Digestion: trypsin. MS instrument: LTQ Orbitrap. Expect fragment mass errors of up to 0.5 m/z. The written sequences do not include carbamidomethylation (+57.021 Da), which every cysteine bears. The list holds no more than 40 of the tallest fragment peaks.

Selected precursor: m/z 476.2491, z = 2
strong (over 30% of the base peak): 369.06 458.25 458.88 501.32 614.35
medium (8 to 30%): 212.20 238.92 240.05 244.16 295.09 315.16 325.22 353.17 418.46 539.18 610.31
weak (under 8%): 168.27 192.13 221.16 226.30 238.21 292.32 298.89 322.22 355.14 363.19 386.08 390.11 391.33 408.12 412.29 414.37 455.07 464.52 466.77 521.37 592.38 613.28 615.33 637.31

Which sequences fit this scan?
GS[Phospho]ILSVAPK
Conf.: 0.99

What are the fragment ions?
- y(2), 244.16
- y(3), 315.16
- b(4)-H3PO4, 353.17
- y(4), 414.37
- y(5), 501.32
- b(6)-H3PO4, 539.18
- b(7)-H3PO4, 610.31
- y(6), 614.35
- y(6) M+1, 615.33
- b(6), 637.31